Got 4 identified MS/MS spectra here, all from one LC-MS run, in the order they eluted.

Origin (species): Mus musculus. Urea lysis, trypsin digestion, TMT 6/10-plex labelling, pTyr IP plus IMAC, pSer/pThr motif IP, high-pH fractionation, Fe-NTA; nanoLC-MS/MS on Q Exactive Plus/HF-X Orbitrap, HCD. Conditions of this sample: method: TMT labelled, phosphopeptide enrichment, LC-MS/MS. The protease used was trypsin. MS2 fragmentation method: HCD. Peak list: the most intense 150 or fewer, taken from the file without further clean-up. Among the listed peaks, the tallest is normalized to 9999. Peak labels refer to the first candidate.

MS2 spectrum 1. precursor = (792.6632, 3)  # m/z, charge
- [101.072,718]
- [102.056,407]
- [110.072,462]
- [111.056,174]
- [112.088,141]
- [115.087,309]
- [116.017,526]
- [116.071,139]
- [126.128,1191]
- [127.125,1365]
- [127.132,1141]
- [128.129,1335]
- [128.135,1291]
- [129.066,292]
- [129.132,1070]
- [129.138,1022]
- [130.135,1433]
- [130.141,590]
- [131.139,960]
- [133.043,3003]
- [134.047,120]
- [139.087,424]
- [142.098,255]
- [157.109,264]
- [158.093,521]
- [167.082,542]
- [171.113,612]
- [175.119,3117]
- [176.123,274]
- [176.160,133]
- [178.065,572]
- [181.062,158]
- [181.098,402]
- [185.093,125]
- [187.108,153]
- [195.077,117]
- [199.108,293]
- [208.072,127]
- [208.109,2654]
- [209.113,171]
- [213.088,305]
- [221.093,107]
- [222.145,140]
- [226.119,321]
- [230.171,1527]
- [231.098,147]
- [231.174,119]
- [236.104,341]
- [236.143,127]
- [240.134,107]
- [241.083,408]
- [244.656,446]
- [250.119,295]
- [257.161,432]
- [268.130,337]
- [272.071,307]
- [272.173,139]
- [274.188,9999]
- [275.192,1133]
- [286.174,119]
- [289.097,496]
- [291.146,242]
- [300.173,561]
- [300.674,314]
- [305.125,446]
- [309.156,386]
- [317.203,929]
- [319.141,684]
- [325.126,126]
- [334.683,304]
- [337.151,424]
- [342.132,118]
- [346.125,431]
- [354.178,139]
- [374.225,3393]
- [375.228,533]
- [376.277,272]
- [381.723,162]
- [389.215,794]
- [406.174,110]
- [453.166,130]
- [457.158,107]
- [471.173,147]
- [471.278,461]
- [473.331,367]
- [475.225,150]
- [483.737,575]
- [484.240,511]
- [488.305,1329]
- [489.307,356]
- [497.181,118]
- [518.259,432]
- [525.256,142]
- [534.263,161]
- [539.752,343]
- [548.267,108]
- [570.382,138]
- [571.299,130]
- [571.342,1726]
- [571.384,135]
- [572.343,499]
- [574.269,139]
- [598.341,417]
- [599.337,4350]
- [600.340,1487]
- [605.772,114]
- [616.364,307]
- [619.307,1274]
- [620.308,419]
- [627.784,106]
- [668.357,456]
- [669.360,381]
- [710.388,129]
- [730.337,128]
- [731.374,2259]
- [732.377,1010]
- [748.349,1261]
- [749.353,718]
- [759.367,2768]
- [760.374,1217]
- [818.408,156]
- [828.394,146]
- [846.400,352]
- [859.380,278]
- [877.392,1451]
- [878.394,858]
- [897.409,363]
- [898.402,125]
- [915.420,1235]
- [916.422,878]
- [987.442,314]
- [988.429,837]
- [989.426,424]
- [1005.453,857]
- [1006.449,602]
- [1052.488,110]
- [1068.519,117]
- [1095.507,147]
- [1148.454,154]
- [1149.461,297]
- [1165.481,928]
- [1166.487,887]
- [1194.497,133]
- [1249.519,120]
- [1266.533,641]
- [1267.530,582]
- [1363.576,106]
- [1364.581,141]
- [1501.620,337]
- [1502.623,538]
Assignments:
m/z 101.072: Q immonium
m/z 102.056: E immonium
m/z 112.088: R-NH3 immonium
m/z 126.128: tag reporter
m/z 127.125: tag reporter
m/z 127.132: tag reporter
m/z 128.129: tag reporter
m/z 128.135: tag reporter
m/z 129.132: tag reporter
m/z 129.138: tag reporter
m/z 130.135: tag reporter
m/z 130.141: tag reporter
m/z 131.139: tag reporter
m/z 133.043: C(cam) immonium
m/z 134.047: C(cam) immonium M+1
m/z 157.109: y1-H2O
m/z 158.093: y1-NH3
m/z 171.113: int PT-CO
m/z 175.119: y1
m/z 176.123: y1 M+1
m/z 181.098: int PT-H2O
m/z 199.108: int PT
m/z 213.088: int ET-H2O
m/z 226.119: int PQ
m/z 230.171: tag ion
m/z 231.098: int ET
m/z 231.174: tag ion M+1
m/z 257.161: y2-NH3
m/z 274.188: y2
m/z 275.192: y2 M+1
m/z 289.097: int QC[+57.0215]
m/z 317.203: b1
m/z 346.125: int TED
m/z 374.225: b2
m/z 375.228: b2 M+1
m/z 389.215: y3
m/z 471.278: b3
m/z 518.259: y4
m/z 571.342: a4
m/z 572.343: a4 M+1
m/z 599.337: b4
m/z 600.340: b4 M+1
m/z 619.307: y5
m/z 620.308: y5 M+1
m/z 730.337: y6-H2O
m/z 731.374: a5
m/z 732.377: a5 M+1
m/z 748.349: y6
m/z 749.353: y6 M+1
m/z 759.367: b5
m/z 760.374: b5 M+1
m/z 818.408: a6
m/z 828.394: b6-H2O
m/z 846.400: b6
m/z 859.380: y7-H2O
m/z 877.392: y7
m/z 878.394: y7 M+1
m/z 915.420: b7-H3PO4
m/z 916.422: b7-H3PO4 M+1
m/z 987.442: y8-H2O
m/z 988.429: y8-NH3
m/z 989.426: y8-NH3 M+1
m/z 1005.453: y8
m/z 1006.449: y8 M+1
m/z 1148.454: y9-NH3
m/z 1165.481: y9
m/z 1166.487: y9 M+1
m/z 1266.533: y10
m/z 1267.530: y10 M+1
m/z 1363.576: y11
m/z 1364.581: y11 M+1
Top hit: [+229.1629]-SGPQC[+57.0215]SS[+79.9663]PTC[+57.0215]QEETEDVR
How sure: 0.98
Modified residues: a TMT 6/10/11-plex tag on the N-terminus, carbamidomethylation on C5, phosphorylation on S7 and carbamidomethylation on C10; Source protein: Palmdelphin (Palmd, Q9JHU2); Location: 379-396

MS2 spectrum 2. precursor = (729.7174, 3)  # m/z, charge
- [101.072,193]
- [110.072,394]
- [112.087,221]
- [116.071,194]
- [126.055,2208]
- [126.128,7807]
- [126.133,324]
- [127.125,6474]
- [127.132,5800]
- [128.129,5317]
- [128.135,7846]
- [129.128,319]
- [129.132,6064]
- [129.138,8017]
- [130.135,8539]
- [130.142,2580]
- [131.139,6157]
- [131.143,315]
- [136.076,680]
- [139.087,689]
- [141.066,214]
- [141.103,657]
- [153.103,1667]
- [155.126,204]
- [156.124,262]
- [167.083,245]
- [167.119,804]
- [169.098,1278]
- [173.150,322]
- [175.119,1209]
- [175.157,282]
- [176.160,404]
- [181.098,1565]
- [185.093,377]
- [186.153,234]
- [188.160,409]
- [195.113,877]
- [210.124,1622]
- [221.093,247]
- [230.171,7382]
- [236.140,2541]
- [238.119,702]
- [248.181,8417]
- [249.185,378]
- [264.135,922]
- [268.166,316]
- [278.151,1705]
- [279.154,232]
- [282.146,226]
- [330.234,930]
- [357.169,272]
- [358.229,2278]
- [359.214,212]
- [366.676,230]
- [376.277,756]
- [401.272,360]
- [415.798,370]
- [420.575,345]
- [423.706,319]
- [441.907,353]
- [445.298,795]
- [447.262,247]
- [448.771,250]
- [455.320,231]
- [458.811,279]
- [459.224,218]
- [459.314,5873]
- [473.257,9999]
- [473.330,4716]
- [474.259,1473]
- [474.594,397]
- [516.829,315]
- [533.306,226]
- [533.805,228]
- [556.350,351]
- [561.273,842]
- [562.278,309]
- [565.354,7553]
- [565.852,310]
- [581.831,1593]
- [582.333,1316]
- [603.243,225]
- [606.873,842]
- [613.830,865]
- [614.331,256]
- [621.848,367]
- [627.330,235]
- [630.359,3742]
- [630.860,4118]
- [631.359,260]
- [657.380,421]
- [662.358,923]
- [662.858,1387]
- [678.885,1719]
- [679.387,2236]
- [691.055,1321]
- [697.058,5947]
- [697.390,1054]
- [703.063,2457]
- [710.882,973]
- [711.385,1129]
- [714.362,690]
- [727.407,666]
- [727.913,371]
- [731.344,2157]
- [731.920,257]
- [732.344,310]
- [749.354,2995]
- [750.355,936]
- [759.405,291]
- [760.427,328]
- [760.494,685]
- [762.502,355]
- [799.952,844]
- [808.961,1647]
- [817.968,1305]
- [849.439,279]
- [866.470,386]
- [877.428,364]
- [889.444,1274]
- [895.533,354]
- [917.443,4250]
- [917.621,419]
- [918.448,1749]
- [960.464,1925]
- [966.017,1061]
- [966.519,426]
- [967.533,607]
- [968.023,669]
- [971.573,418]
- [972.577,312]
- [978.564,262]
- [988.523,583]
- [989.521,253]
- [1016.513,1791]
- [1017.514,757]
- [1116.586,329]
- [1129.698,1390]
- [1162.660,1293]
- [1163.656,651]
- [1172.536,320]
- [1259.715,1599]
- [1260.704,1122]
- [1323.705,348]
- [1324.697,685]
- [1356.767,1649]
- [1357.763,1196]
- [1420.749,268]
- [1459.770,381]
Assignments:
m/z 101.072: Q immonium
m/z 126.128: tag reporter
m/z 126.133: tag reporter
m/z 127.125: tag reporter
m/z 127.132: tag reporter
m/z 128.129: tag reporter
m/z 128.135: tag reporter
m/z 129.128: tag reporter
m/z 129.132: tag reporter
m/z 129.138: tag reporter
m/z 130.135: tag reporter
m/z 130.142: tag reporter
m/z 131.139: tag reporter
m/z 131.143: tag reporter
m/z 136.076: Y immonium
m/z 230.171: tag ion
m/z 330.234: a1
m/z 358.229: b1
m/z 376.277: y1
m/z 415.798: y3^2+
m/z 455.320: y2-H2O
m/z 459.314: y4^2+
m/z 473.257: b2
m/z 473.330: y2
m/z 474.259: b2 M+1
m/z 516.829: y5^2+
m/z 556.350: y6-H2O^2+
m/z 565.354: y6^2+
m/z 565.852: y6^2+ M+1
m/z 606.873: y7-H3PO4^2+
m/z 627.330: b4
m/z 657.380: int PDSK[+229.1629]
m/z 697.058: parent-H3PO4^3+
m/z 697.390: parent-H3PO4^3+ M+1
m/z 714.362: b5
m/z 731.920: y9-H3PO4^2+
m/z 760.427: y10-H3PO4^2+
m/z 808.961: y11-H3PO4^2+
m/z 849.439: y11-NH3^2+
m/z 866.470: y12-H3PO4^2+
m/z 877.428: b6
m/z 917.621: y4
m/z 960.464: b7-H3PO4
m/z 1129.698: y6
m/z 1172.536: b9-H3PO4
Top hit: [+229.1629]-QDPGSYT[+79.9663]PDSK[+229.1629]PK[+229.1629]
How sure: 0.99
Modified residues: a TMT 6/10/11-plex tag on the N-terminus, phosphorylation on T7, a TMT 6/10/11-plex tag on K11 and a TMT 6/10/11-plex tag on K13; Source protein: Membrane protein MLC1 (Mlc1, Q8VHK5); Location: 29-41

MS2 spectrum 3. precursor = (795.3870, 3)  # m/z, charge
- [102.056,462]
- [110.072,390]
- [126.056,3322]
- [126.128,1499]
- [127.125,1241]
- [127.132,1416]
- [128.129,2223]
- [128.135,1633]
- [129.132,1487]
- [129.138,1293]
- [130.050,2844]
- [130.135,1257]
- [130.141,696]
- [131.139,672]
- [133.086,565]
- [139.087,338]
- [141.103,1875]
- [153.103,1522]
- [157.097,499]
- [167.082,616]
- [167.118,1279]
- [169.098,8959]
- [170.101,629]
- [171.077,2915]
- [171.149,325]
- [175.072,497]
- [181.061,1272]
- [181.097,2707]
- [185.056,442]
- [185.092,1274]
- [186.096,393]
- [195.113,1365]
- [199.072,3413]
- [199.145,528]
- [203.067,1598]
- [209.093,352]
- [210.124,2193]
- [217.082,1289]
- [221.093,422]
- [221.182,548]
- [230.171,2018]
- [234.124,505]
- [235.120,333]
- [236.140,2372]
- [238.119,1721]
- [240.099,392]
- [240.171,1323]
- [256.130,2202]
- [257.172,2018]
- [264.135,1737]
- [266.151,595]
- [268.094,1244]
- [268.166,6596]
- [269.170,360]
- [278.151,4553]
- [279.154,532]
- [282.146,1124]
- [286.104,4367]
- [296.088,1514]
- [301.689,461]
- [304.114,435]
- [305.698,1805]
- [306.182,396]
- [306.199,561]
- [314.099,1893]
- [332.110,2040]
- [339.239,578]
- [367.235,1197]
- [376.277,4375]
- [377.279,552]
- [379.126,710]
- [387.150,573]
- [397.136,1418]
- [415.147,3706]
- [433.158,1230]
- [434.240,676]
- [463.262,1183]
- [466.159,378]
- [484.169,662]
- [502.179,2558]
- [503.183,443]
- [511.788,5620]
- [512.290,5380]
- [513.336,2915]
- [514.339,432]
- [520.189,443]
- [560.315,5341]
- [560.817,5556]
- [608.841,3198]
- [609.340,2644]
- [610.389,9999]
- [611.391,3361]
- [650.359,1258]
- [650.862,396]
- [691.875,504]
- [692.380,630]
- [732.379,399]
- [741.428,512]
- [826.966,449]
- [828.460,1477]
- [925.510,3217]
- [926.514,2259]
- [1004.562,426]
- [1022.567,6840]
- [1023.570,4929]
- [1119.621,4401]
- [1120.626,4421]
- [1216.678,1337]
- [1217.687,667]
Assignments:
m/z 102.056: a1
m/z 110.072: H immonium
m/z 126.128: tag reporter
m/z 127.125: tag reporter
m/z 127.132: tag reporter
m/z 128.129: tag reporter
m/z 128.135: tag reporter
m/z 129.132: tag reporter
m/z 129.138: tag reporter
m/z 130.135: tag reporter
m/z 130.141: tag reporter
m/z 131.139: tag reporter
m/z 141.103: int PA-CO
m/z 157.097: int SP-CO
m/z 167.082: int SP-H2O
m/z 167.118: int PP-CO
m/z 169.098: int PA
m/z 170.101: int PA M+1
m/z 171.149: int VV-CO
m/z 175.072: int SD-CO
m/z 185.056: int SD-H2O
m/z 185.092: int SP
m/z 186.096: int SP M+1
m/z 195.113: int PP
m/z 199.072: b2-H2O
m/z 199.145: int VV
m/z 203.067: int SD
m/z 217.082: b2
m/z 230.171: tag ion
m/z 235.120: int PH
m/z 238.119: int SPA-H2O
m/z 256.130: int SPA
m/z 257.172: y2^2+
m/z 264.135: int PPS-H2O
m/z 268.166: int PAV
m/z 269.170: int PAV M+1
m/z 282.146: int PPS
m/z 304.114: a3
m/z 305.698: y3^2+
m/z 306.199: y3^2+ M+1
m/z 314.099: b3-H2O
m/z 332.110: b3
m/z 367.235: int PAVV
m/z 376.277: y1
m/z 377.279: y1 M+1
m/z 415.147: b4-H2O
m/z 433.158: b4
m/z 463.262: y6^2+
m/z 502.179: b5-H2O
m/z 503.183: b5-H2O M+1
m/z 511.788: y7^2+
m/z 512.290: y7^2+ M+1
m/z 513.336: y2
m/z 514.339: y2 M+1
m/z 520.189: b5
m/z 560.315: y8^2+
m/z 560.817: y8^2+ M+1
m/z 608.841: y9^2+
m/z 609.340: y9^2+ M+1
m/z 610.389: y3
m/z 611.391: y3 M+1
m/z 650.359: y10-H3PO4^2+
m/z 650.862: y10-H3PO4^2+ M+1
m/z 741.428: y4
m/z 828.460: y5
m/z 925.510: y6
m/z 926.514: y6 M+1
m/z 1004.562: y7-H2O
m/z 1022.567: y7
m/z 1023.570: y7 M+1
m/z 1119.621: y8
m/z 1120.626: y8 M+1
m/z 1216.678: y9
m/z 1217.687: y9 M+1
Top hit: [+42.0106]-SSDTSPAVVTT[+79.9663]PPPPSMPHK[+229.1629]
How sure: 0.95
Modified residues: acetylation on the N-terminus, phosphorylation on T11 and a TMT 6/10/11-plex tag on K20; Source protein: Gamma-adducin (Add3, Q9QYB5); Location: 2-21

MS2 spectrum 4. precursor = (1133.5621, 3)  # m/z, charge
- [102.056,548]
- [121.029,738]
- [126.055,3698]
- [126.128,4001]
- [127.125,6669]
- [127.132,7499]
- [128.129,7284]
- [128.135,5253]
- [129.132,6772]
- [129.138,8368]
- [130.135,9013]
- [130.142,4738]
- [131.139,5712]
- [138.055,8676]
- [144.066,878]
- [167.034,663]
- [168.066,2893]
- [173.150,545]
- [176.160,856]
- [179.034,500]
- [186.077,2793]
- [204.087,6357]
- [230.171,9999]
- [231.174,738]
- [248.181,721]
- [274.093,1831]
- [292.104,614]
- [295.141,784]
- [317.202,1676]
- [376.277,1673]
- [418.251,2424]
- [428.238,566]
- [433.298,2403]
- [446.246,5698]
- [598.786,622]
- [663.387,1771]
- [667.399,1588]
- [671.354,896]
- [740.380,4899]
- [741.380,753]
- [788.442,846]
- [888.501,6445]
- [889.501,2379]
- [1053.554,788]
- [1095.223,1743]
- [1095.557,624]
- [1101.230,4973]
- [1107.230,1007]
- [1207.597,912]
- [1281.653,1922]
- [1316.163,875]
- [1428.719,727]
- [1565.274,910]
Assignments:
m/z 102.056: E immonium
m/z 126.128: tag reporter
m/z 127.125: tag reporter
m/z 127.132: tag reporter
m/z 128.129: tag reporter
m/z 128.135: tag reporter
m/z 129.132: tag reporter
m/z 129.138: tag reporter
m/z 130.135: tag reporter
m/z 130.142: tag reporter
m/z 131.139: tag reporter
m/z 230.171: tag ion
m/z 231.174: tag ion M+1
m/z 317.202: b1
m/z 376.277: y1
m/z 418.251: a2
m/z 428.238: b2-H2O
m/z 433.298: y2
m/z 446.246: b2
m/z 663.387: y4
m/z 671.354: b4
m/z 740.380: b5-H3PO4
m/z 741.380: b5-H3PO4 M+1
m/z 788.442: y10^2+
m/z 888.501: y6
m/z 889.501: y6 M+1
Top hit: [+229.1629]-SEPQS[+79.9663]PTEELSEAENESK[+229.1629]PQTEGK[+229.1629]
How sure: 0.85
Modified residues: a TMT 6/10/11-plex tag on the N-terminus, phosphorylation on S5, a TMT 6/10/11-plex tag on K18 and a TMT 6/10/11-plex tag on K24; Source protein: Sorting nexin-19 (Snx19, Q6P4T1); Location: 700-723